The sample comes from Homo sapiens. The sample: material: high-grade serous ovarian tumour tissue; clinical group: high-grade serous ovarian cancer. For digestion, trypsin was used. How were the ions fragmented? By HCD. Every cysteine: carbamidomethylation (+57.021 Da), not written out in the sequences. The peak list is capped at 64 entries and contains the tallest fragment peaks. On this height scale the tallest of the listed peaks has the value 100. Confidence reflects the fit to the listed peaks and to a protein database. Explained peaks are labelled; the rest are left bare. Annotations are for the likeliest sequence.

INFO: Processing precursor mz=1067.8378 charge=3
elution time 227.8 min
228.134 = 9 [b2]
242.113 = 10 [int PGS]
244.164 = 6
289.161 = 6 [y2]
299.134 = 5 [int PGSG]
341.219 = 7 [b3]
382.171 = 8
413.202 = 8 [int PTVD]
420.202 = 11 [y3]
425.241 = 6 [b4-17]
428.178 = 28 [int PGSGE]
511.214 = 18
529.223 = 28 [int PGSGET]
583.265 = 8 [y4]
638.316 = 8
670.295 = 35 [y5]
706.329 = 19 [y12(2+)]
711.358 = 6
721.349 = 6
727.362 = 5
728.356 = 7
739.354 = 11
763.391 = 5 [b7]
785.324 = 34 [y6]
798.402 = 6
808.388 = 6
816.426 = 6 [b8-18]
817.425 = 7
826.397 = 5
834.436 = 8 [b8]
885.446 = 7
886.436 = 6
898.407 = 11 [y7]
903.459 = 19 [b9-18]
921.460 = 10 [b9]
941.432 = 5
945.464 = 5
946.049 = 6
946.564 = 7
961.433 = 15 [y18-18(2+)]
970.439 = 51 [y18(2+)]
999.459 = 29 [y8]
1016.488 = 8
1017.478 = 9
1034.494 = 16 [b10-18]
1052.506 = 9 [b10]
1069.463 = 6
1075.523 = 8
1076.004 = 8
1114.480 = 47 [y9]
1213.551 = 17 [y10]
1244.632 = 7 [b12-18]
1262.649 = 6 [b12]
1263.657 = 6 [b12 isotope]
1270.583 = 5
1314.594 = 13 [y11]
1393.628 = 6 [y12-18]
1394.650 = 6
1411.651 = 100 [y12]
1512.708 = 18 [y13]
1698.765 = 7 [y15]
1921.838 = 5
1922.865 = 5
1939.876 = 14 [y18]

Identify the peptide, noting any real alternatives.
  QVLTSSFASMPLPGSGETPTVDTIDSYMNR (prob. 99%)